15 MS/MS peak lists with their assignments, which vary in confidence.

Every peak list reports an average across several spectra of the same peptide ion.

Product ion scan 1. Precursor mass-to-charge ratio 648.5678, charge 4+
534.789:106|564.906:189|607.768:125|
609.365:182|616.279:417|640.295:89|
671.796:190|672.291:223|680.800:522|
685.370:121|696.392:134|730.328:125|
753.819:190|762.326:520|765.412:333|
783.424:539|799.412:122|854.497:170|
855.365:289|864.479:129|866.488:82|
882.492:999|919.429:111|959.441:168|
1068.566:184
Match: KPQVGVSSVWYEGNTC(cam)NM(ox)HLLR [90%]
Chemical formula: C112H175N33O34S2
Monoisotopic mass: 2590.2421 Da
Intensity explained: 92%
Peak annotations:
534.789:106 "b10++"|564.906:189 "n/a"|607.768:125 "y10-NH3++"|
609.365:182 "b6"|616.279:417 "y10++"|640.295:89 "n/a"|
671.796:190 "y11-H2O++"|672.291:223 "y11-NH3++"|680.800:522 "y11++"|
685.370:121 "y5"|696.392:134 "b7"|730.328:125 "y12-CH4SO++"|
753.819:190 "y12-NH3++"|762.326:520 "y12++"|765.412:333 "b8-H2O"|
783.424:539 "b8"|799.412:122 "y6"|854.497:170 "a9"|
855.365:289 "y13++"|864.479:129 "b9-H2O"|866.488:82 "n/a"|
882.492:999 "b9"|919.429:111 "n/a"|959.441:168 "y7"|
1068.566:184 "b10"

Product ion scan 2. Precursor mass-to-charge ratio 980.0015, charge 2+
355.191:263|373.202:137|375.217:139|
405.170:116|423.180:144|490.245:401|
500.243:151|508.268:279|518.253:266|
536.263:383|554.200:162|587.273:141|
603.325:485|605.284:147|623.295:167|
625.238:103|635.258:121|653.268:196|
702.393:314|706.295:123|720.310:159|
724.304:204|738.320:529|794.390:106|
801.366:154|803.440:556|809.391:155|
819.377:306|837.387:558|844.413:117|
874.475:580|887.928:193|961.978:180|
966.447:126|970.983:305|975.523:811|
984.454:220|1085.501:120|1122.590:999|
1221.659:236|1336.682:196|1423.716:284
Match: IASTYSDVFTATVLDVEK [99%]
Chemical formula: C88H139N19O31
Monoisotopic mass: 1957.9884 Da
Intensity explained: 85%
Peak annotations:
355.191:263 "b4-H2O"|373.202:137 "b4"|375.217:139 "y3"|
405.170:116 "n/a"|423.180:144 "internal-ASTY"|490.245:401 "y4"|
500.243:151 "n/a"|508.268:279 "a5"|518.253:266 "b5-H2O"|
536.263:383 "b5"|554.200:162 "n/a"|587.273:141 "n/a"|
603.325:485 "y5"|605.284:147 "b6-H2O"|623.295:167 "b6"|
625.238:103 "n/a"|635.258:121 "n/a"|653.268:196 "n/a"|
702.393:314 "y6"|706.295:123 "n/a"|720.310:159 "b7-H2O"|
724.304:204 "n/a"|738.320:529 "b7"|794.390:106 "n/a"|
801.366:154 "n/a"|803.440:556 "y7"|809.391:155 "a8"|
819.377:306 "b8-H2O"|837.387:558 "b8"|844.413:117 "y15++"|
874.475:580 "y8"|887.928:193 "y16++"|961.978:180 "n/a"|
966.447:126 "b9-H2O"|970.983:305 "parent-H2O++"|975.523:811 "y9"|
984.454:220 "b9"|1085.501:120 "b10"|1122.590:999 "y10"|
1221.659:236 "y11"|1336.682:196 "y12"|1423.716:284 "y13"

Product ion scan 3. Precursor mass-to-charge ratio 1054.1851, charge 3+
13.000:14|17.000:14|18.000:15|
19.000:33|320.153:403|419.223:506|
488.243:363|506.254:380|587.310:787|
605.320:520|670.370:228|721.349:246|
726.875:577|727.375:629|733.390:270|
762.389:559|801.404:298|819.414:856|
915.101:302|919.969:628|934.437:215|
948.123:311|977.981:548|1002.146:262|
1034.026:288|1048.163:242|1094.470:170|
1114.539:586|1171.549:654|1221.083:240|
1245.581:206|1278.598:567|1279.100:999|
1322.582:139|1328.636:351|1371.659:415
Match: GVYVSVDVDC(cam)LDPAFAPGVSHIEPGGLSFR [90%]
Chemical formula: C142H214N36O44S
Monoisotopic mass: 3159.5335 Da
Intensity explained: 76%
Peak annotations:
13.000:14 "n/a"|17.000:14 "n/a"|18.000:15 "n/a"|
19.000:33 "n/a"|320.153:403 "b3"|419.223:506 "b4"|
488.243:363 "b5-H2O"|506.254:380 "b5"|587.310:787 "b6-H2O"|
605.320:520 "b6"|670.370:228 "n/a"|721.349:246 "n/a"|
726.875:577 "y14++"|727.375:629 "y14++ iso1"|733.390:270 "y7"|
762.389:559 "y15++"|801.404:298 "b8-H2O"|819.414:856 "b8"|
915.101:302 "n/a"|919.969:628 "y18++"|934.437:215 "b9"|
948.123:311 "n/a"|977.981:548 "n/a"|1002.146:262 "y28+++"|
1034.026:288 "y20++"|1048.163:242 "parent-H2O+++"|1094.470:170 "b10"|
1114.539:586 "n/a"|1171.549:654 "y22++"|1221.083:240 "y23++"|
1245.581:206 "n/a"|1278.598:567 "y24++"|1279.100:999 "y24++ iso1"|
1322.582:139 "b12"|1328.636:351 "n/a"|1371.659:415 "n/a"

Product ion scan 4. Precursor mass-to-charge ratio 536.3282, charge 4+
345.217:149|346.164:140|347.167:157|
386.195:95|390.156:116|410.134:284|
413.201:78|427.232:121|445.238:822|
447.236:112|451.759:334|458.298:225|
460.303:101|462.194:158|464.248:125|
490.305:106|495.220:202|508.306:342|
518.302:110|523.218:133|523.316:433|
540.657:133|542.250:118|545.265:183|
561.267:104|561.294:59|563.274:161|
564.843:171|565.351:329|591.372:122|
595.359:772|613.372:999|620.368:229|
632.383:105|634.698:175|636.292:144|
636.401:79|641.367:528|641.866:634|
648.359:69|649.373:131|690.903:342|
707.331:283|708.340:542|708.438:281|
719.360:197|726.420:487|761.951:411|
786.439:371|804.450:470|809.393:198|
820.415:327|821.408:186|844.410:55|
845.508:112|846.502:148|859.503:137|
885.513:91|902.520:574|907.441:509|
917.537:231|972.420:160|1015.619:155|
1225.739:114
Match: KLPPSPPSLPLIGHLHLIGR [99%]
Chemical formula: C101H168N28O23
Monoisotopic mass: 2141.2837 Da
Intensity explained: 44%
Peak annotations:
345.217:149 "y3"|346.164:140 "n/a"|347.167:157 "n/a"|
386.195:95 "n/a"|390.156:116 "n/a"|410.134:284 "n/a"|
413.201:78 "n/a"|427.232:121 "n/a"|445.238:822 "n/a"|
447.236:112 "n/a"|451.759:334 "y8++"|458.298:225 "y4"|
460.303:101 "n/a"|462.194:158 "n/a"|464.248:125 "n/a"|
490.305:106 "n/a"|495.220:202 "n/a"|508.306:342 "y9++"|
518.302:110 "internal-PLIGH"|523.218:133 "n/a"|523.316:433 "b5"|
540.657:133 "y15+++"|542.250:118 "n/a"|545.265:183 "n/a"|
561.267:104 "n/a"|561.294:59 "n/a"|563.274:161 "internal-PPSPPS"|
564.843:171 "y10++"|565.351:329 "n/a"|591.372:122 "n/a"|
595.359:772 "y5"|613.372:999 "y11++"|620.368:229 "b6"|
632.383:105 "n/a"|634.698:175 "n/a"|636.292:144 "n/a"|
636.401:79 "n/a"|641.367:528 "n/a"|641.866:634 "n/a"|
648.359:69 "n/a"|649.373:131 "b13++"|690.903:342 "n/a"|
707.331:283 "n/a"|708.340:542 "n/a"|708.438:281 "y6"|
719.360:197 "n/a"|726.420:487 "n/a"|761.951:411 "y14++"|
786.439:371 "b8-H2O"|804.450:470 "b8"|809.393:198 "n/a"|
820.415:327 "n/a"|821.408:186 "n/a"|844.410:55 "n/a"|
845.508:112 "y7"|846.502:148 "n/a"|859.503:137 "n/a"|
885.513:91 "y8-NH3"|902.520:574 "y8"|907.441:509 "n/a"|
917.537:231 "b9"|972.420:160 "n/a"|1015.619:155 "y9"|
1225.739:114 "y11"

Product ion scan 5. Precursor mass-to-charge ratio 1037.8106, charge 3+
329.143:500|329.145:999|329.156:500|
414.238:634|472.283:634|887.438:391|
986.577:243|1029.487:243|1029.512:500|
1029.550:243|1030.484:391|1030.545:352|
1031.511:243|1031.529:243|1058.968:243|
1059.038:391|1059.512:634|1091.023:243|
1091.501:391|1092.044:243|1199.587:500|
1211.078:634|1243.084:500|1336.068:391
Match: GVGDIDASTDYNM(ox)EDALLNDETRQPLSR [60%]
Peak annotations:
329.143:500 "n/a"|329.145:999 "b4"|329.156:500 "n/a"|
414.238:634 "n/a"|472.283:634 "y4"|887.438:391 "n/a"|
986.577:243 "y8"|1029.487:243 "n/a"|1029.512:500 "n/a"|
1029.550:243 "n/a"|1030.484:391 "n/a"|1030.545:352 "n/a"|
1031.511:243 "n/a"|1031.529:243 "n/a"|1058.968:243 "n/a"|
1059.038:391 "n/a"|1059.512:634 "n/a"|1091.023:243 "y18++"|
1091.501:391 "n/a"|1092.044:243 "n/a"|1199.587:500 "n/a"|
1211.078:634 "n/a"|1243.084:500 "n/a"|1336.068:391 "n/a"

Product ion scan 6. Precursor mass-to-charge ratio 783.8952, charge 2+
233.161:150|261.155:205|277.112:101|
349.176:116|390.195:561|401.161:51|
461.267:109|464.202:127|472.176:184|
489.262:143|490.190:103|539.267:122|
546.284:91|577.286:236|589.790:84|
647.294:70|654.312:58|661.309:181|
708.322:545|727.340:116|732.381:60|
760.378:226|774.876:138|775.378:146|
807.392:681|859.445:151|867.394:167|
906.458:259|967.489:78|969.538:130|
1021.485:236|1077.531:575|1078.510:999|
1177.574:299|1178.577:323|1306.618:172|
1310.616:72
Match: IFEVGDVVMLDSSR [99%]
Chemical formula: C68H111N17O23S
Monoisotopic mass: 1565.7759 Da
Intensity explained: 80%
Peak annotations:
233.161:150 "a2"|261.155:205 "b2"|277.112:101 "internal-FE"|
349.176:116 "y3"|390.195:561 "b3"|401.161:51 "internal-EVGD"|
461.267:109 "a4"|464.202:127 "y4"|472.176:184 "n/a"|
489.262:143 "b4"|490.190:103 "n/a"|539.267:122 "n/a"|
546.284:91 "b5"|577.286:236 "y5"|589.790:84 "n/a"|
647.294:70 "n/a"|654.312:58 "n/a"|661.309:181 "b6"|
708.322:545 "y6"|727.340:116 "y13++"|732.381:60 "a7"|
760.378:226 "b7"|774.876:138 "parent-H2O++"|775.378:146 "parent-NH3++"|
807.392:681 "y7"|859.445:151 "b8"|867.394:167 "n/a"|
906.458:259 "y8"|967.489:78 "n/a"|969.538:130 "n/a"|
1021.485:236 "y9"|1077.531:575 "n/a"|1078.510:999 "y10"|
1177.574:299 "y11"|1178.577:323 "y11 iso1"|1306.618:172 "y12"|
1310.616:72 "n/a"

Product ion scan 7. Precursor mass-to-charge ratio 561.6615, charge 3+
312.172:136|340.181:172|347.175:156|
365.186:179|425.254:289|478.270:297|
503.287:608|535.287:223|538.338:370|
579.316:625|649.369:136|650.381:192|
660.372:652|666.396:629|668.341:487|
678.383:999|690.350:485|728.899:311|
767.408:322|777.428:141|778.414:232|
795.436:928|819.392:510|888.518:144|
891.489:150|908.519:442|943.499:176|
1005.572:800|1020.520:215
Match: HVQLTVPLEQLIHR [99%]
Chemical formula: C76H127N23O20
Monoisotopic mass: 1681.9628 Da
Intensity explained: 75%
Peak annotations:
312.172:136 "y2"|340.181:172 "internal-PLE"|347.175:156 "b3-H2O"|
365.186:179 "b3"|425.254:289 "y3"|478.270:297 "b4"|
503.287:608 "y8++"|535.287:223 "n/a"|538.338:370 "y4"|
579.316:625 "b5"|649.369:136 "y5-NH3"|650.381:192 "a6"|
660.372:652 "b6-H2O"|666.396:629 "y5"|668.341:487 "n/a"|
678.383:999 "b6"|690.350:485 "n/a"|728.899:311 "n/a"|
767.408:322 "n/a"|777.428:141 "y6-H2O"|778.414:232 "y6-NH3"|
795.436:928 "y6"|819.392:510 "n/a"|888.518:144 "b8"|
891.489:150 "y7-NH3"|908.519:442 "y7"|943.499:176 "n/a"|
1005.572:800 "y8"|1020.520:215 "n/a"

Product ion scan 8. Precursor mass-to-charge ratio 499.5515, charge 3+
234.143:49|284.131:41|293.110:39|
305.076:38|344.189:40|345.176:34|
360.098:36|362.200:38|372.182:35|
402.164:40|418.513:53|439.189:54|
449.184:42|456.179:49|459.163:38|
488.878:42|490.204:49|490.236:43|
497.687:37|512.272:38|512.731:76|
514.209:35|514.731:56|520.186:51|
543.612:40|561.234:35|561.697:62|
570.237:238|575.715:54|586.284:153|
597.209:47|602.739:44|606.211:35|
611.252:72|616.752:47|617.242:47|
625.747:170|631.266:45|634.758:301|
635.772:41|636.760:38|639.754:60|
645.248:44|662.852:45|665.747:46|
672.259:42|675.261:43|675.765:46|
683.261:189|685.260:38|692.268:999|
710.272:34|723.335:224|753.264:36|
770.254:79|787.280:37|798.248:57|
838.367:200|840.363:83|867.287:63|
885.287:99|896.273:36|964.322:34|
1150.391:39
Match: IDEDWDHSHQSK [99%]
Chemical formula: C63H89N19O24
Monoisotopic mass: 1495.6328 Da
Intensity explained: 57%
Peak annotations:
234.143:49 "y2"|284.131:41 "n/a"|293.110:39 "n/a"|
305.076:38 "n/a"|344.189:40 "y3-H2O"|345.176:34 "y3-NH3"|
360.098:36 "internal-DED"|362.200:38 "y3"|372.182:35 "n/a"|
402.164:40 "n/a"|418.513:53 "n/a"|439.189:54 "n/a"|
449.184:42 "n/a"|456.179:49 "b7++"|459.163:38 "n/a"|
488.878:42 "n/a"|490.204:49 "internal-HSHQ"|490.236:43 "n/a"|
497.687:37 "n/a"|512.272:38 "n/a"|512.731:76 "y8++"|
514.209:35 "n/a"|514.731:56 "n/a"|520.186:51 "n/a"|
543.612:40 "n/a"|561.234:35 "y9-H2O++"|561.697:62 "n/a"|
570.237:238 "y9++"|575.715:54 "n/a"|586.284:153 "y5"|
597.209:47 "n/a"|602.739:44 "n/a"|606.211:35 "n/a"|
611.252:72 "n/a"|616.752:47 "n/a"|617.242:47 "n/a"|
625.747:170 "y10-H2O++"|631.266:45 "n/a"|634.758:301 "y10++"|
635.772:41 "n/a"|636.760:38 "n/a"|639.754:60 "n/a"|
645.248:44 "n/a"|662.852:45 "n/a"|665.747:46 "n/a"|
672.259:42 "n/a"|675.261:43 "n/a"|675.765:46 "b11++"|
683.261:189 "y11-H2O++"|685.260:38 "n/a"|692.268:999 "y11++"|
710.272:34 "n/a"|723.335:224 "y6"|753.264:36 "n/a"|
770.254:79 "n/a"|787.280:37 "n/a"|798.248:57 "n/a"|
838.367:200 "y7"|840.363:83 "n/a"|867.287:63 "n/a"|
885.287:99 "n/a"|896.273:36 "n/a"|964.322:34 "n/a"|
1150.391:39 "n/a"

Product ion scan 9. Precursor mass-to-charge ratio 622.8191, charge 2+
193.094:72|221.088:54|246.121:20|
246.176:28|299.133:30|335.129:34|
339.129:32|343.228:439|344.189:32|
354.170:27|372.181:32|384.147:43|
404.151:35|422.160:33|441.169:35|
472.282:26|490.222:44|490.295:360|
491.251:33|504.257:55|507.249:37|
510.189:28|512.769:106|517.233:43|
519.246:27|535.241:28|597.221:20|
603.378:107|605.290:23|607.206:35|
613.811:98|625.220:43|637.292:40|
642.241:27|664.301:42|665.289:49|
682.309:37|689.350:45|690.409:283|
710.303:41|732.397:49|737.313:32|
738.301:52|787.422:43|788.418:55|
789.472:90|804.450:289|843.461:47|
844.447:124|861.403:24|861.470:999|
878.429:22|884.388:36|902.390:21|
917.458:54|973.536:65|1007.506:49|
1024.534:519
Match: GYYGNSIFPVK [99%]
Chemical formula: C60H85N13O16
Monoisotopic mass: 1243.6237 Da
Intensity explained: 77%
Peak annotations:
193.094:72 "a2"|221.088:54 "b2"|246.121:20 "n/a"|
246.176:28 "y2"|299.133:30 "n/a"|335.129:34 "internal-YGN"|
339.129:32 "n/a"|343.228:439 "y3"|344.189:32 "internal-FPV"|
354.170:27 "n/a"|372.181:32 "internal-GNSI"|384.147:43 "b3"|
404.151:35 "n/a"|422.160:33 "internal-YGNS"|441.169:35 "b4"|
472.282:26 "y4-H2O"|490.222:44 "n/a"|490.295:360 "y4"|
491.251:33 "n/a"|504.257:55 "y9-NH3++"|507.249:37 "n/a"|
510.189:28 "n/a"|512.769:106 "y9++"|517.233:43 "n/a"|
519.246:27 "n/a"|535.241:28 "n/a"|597.221:20 "n/a"|
603.378:107 "y5"|605.290:23 "n/a"|607.206:35 "n/a"|
613.811:98 "n/a"|625.220:43 "b6-NH3"|637.292:40 "n/a"|
642.241:27 "b6"|664.301:42 "n/a"|665.289:49 "n/a"|
682.309:37 "n/a"|689.350:45 "n/a"|690.409:283 "y6"|
710.303:41 "n/a"|732.397:49 "n/a"|737.313:32 "b7-H2O"|
738.301:52 "b7-NH3"|787.422:43 "y7-NH3"|788.418:55 "n/a"|
789.472:90 "n/a"|804.450:289 "y7"|843.461:47 "y8-H2O"|
844.447:124 "y8-NH3"|861.403:24 "n/a"|861.470:999 "y8"|
878.429:22 "n/a"|884.388:36 "b8-H2O"|902.390:21 "b8"|
917.458:54 "n/a"|973.536:65 "n/a"|1007.506:49 "y9-NH3"|
1024.534:519 "y9"

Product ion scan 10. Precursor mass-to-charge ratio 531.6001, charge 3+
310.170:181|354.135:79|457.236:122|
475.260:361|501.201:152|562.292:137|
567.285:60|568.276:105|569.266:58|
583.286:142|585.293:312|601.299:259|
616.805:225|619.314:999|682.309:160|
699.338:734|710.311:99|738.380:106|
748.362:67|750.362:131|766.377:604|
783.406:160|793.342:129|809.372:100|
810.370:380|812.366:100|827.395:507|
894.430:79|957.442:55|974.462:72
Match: KFQASGFQNQFYK [99%]
Chemical formula: C75H105N19O20
Monoisotopic mass: 1591.7783 Da
Intensity explained: 79%
Peak annotations:
310.170:181 "y2"|354.135:79 "n/a"|457.236:122 "y3"|
475.260:361 "b4"|501.201:152 "n/a"|562.292:137 "b5"|
567.285:60 "y4-H2O"|568.276:105 "y4-NH3"|569.266:58 "n/a"|
583.286:142 "n/a"|585.293:312 "y4"|601.299:259 "b6-H2O"|
616.805:225 "n/a"|619.314:999 "b6"|682.309:160 "y5-NH3"|
699.338:734 "y5"|710.311:99 "n/a"|738.380:106 "a7"|
748.362:67 "b7-H2O"|750.362:131 "n/a"|766.377:604 "b7"|
783.406:160 "n/a"|793.342:129 "n/a"|809.372:100 "n/a"|
810.370:380 "y6-NH3"|812.366:100 "n/a"|827.395:507 "y6"|
894.430:79 "b8"|957.442:55 "y7-NH3"|974.462:72 "y7"

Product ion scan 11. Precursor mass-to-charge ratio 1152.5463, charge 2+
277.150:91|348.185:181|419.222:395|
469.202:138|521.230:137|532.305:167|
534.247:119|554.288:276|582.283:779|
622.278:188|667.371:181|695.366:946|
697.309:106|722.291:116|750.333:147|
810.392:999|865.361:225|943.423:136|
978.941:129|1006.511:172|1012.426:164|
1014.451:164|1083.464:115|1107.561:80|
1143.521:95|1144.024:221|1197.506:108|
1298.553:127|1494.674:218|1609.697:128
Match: IYAAYIDPVTNAFDQTQMDK [99%]
Chemical formula: C103H154N24O34S
Monoisotopic mass: 2303.0780 Da
Intensity explained: 93%
Peak annotations:
277.150:91 "b2"|348.185:181 "b3"|419.222:395 "b4"|
469.202:138 "internal-YAAY"|521.230:137 "y4"|532.305:167 "n/a"|
534.247:119 "n/a"|554.288:276 "a5"|582.283:779 "b5"|
622.278:188 "y5"|667.371:181 "a6"|695.366:946 "b6"|
697.309:106 "n/a"|722.291:116 "n/a"|750.333:147 "y6"|
810.392:999 "b7"|865.361:225 "y7"|943.423:136 "y16++"|
978.941:129 "y17++"|1006.511:172 "b9"|1012.426:164 "y8"|
1014.451:164 "y18++"|1083.464:115 "y9"|1107.561:80 "b10"|
1143.521:95 "parent-H2O++"|1144.024:221 "parent-NH3++"|1197.506:108 "y10"|
1298.553:127 "y11"|1494.674:218 "y13"|1609.697:128 "y14"

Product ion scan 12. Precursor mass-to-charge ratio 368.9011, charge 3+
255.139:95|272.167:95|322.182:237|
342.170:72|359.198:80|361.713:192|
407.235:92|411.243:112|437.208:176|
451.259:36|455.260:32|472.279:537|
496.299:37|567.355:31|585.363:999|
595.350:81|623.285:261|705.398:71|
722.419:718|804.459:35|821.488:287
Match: IAVVHLLSPR [99%]
Chemical formula: C51H89N15O12
Monoisotopic mass: 1103.6815 Da
Intensity explained: 82%
Peak annotations:
255.139:95 "y2-NH3"|272.167:95 "y2"|322.182:237 "n/a"|
342.170:72 "y3-NH3"|359.198:80 "y3"|361.713:192 "y6++"|
407.235:92 "internal-AVVH"|411.243:112 "y7++"|437.208:176 "n/a"|
451.259:36 "internal-HLLS"|455.260:32 "n/a"|472.279:537 "y4"|
496.299:37 "y9++"|567.355:31 "y5-H2O"|585.363:999 "y5"|
595.350:81 "n/a"|623.285:261 "n/a"|705.398:71 "y6-NH3"|
722.419:718 "y6"|804.459:35 "y7-NH3"|821.488:287 "y7"

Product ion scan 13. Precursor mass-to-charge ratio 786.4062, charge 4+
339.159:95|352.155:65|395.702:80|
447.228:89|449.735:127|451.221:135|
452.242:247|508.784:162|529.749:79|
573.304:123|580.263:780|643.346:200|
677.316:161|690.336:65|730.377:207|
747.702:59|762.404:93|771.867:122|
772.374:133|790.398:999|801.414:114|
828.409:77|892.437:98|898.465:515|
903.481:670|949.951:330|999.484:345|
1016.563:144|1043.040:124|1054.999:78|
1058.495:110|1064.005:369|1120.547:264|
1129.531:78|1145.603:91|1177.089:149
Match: HDVVEPILLEVDQIYHLAC(cam)PASPVHYK [99%]
Chemical formula: C144H220N36O41S
Monoisotopic mass: 3141.5957 Da
Intensity explained: 99%
Peak annotations:
339.159:95 "b6++"|352.155:65 "b3"|395.702:80 "b7++"|
447.228:89 "y3"|449.735:127 "y8++"|451.221:135 "b4"|
452.242:247 "b8++"|508.784:162 "b9++"|529.749:79 "y9++"|
573.304:123 "b10++"|580.263:780 "b5"|643.346:200 "y5"|
677.316:161 "b6"|690.336:65 "y12++"|730.377:207 "y6"|
747.702:59 "n/a"|762.404:93 "a7"|771.867:122 "y13++"|
772.374:133 "y13++ iso1"|790.398:999 "b7"|801.414:114 "y7"|
828.409:77 "y14++"|892.437:98 "y15++"|898.465:515 "y8"|
903.481:670 "b8"|949.951:330 "y16++"|999.484:345 "y17++"|
1016.563:144 "b9"|1043.040:124 "b18++"|1054.999:78 "y18-H2O++"|
1058.495:110 "y9"|1064.005:369 "y18++"|1120.547:264 "y19++"|
1129.531:78 "y10"|1145.603:91 "b10"|1177.089:149 "y20++"

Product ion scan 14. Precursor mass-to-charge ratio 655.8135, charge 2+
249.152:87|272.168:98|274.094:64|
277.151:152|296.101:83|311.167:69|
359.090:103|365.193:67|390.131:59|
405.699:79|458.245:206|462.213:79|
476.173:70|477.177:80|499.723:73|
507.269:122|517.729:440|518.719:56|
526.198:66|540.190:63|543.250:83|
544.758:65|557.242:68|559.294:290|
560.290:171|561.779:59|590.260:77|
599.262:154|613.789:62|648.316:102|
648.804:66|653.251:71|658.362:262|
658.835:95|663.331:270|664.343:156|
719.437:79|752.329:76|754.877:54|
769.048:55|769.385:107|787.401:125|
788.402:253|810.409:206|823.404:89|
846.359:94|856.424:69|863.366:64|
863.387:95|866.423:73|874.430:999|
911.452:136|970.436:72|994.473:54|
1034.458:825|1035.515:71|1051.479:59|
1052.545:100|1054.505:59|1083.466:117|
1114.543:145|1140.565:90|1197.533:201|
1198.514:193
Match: IYC(cam)SEVTWPR [99%]
Chemical formula: C59H87N15O17S
Monoisotopic mass: 1309.6125 Da
Intensity explained: 50%
Peak annotations:
249.152:87 "n/a"|272.168:98 "y2"|274.094:64 "n/a"|
277.151:152 "b2"|296.101:83 "n/a"|311.167:69 "n/a"|
359.090:103 "n/a"|365.193:67 "n/a"|390.131:59 "n/a"|
405.699:79 "n/a"|458.245:206 "y3"|462.213:79 "n/a"|
476.173:70 "internal-C(cam)SEV"|477.177:80 "n/a"|499.723:73 "n/a"|
507.269:122 "n/a"|517.729:440 "y8++"|518.719:56 "n/a"|
526.198:66 "n/a"|540.190:63 "n/a"|543.250:83 "n/a"|
544.758:65 "n/a"|557.242:68 "n/a"|559.294:290 "y4"|
560.290:171 "y4 iso1"|561.779:59 "n/a"|590.260:77 "y9-H2O++"|
599.262:154 "y9++"|613.789:62 "n/a"|648.316:102 "n/a"|
648.804:66 "n/a"|653.251:71 "b5"|658.362:262 "y5"|
658.835:95 "n/a"|663.331:270 "n/a"|664.343:156 "n/a"|
719.437:79 "n/a"|752.329:76 "b6"|754.877:54 "n/a"|
769.048:55 "n/a"|769.385:107 "y6-H2O"|787.401:125 "y6"|
788.402:253 "n/a"|810.409:206 "n/a"|823.404:89 "n/a"|
846.359:94 "n/a"|856.424:69 "y7-H2O"|863.366:64 "n/a"|
863.387:95 "n/a"|866.423:73 "n/a"|874.430:999 "y7"|
911.452:136 "n/a"|970.436:72 "n/a"|994.473:54 "n/a"|
1034.458:825 "y8"|1035.515:71 "n/a"|1051.479:59 "n/a"|
1052.545:100 "n/a"|1054.505:59 "n/a"|1083.466:117 "n/a"|
1114.543:145 "n/a"|1140.565:90 "n/a"|1197.533:201 "y9"|
1198.514:193 "n/a"

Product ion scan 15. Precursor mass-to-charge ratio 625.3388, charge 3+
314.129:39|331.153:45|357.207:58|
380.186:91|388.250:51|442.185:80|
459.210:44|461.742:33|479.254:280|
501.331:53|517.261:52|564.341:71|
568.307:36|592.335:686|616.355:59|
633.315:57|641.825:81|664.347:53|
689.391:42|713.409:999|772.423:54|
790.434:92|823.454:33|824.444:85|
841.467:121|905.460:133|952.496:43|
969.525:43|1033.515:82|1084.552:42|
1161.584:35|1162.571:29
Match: IHEVIPTDQQPDLLQK [99%]
Chemical formula: C83H136N22O27
Monoisotopic mass: 1872.9945 Da
Intensity explained: 94%
Peak annotations:
314.129:39 "internal-PTD"|331.153:45 "n/a"|357.207:58 "y6++"|
380.186:91 "b3"|388.250:51 "y3"|442.185:80 "internal-PTDQ"|
459.210:44 "n/a"|461.742:33 "n/a"|479.254:280 "b4"|
501.331:53 "y4"|517.261:52 "b9++"|564.341:71 "a5"|
568.307:36 "n/a"|592.335:686 "b5"|616.355:59 "y5"|
633.315:57 "y11-NH3++"|641.825:81 "y11++"|664.347:53 "n/a"|
689.391:42 "b6"|713.409:999 "y6"|772.423:54 "b7-H2O"|
790.434:92 "b7"|823.454:33 "y7-H2O"|824.444:85 "y7-NH3"|
841.467:121 "y7"|905.460:133 "b8"|952.496:43 "y8-NH3"|
969.525:43 "y8"|1033.515:82 "b9"|1084.552:42 "y9"|
1161.584:35 "b10"|1162.571:29 "b10 iso1"

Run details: Origin (species): Zea mays. Fragmentation technique: CID.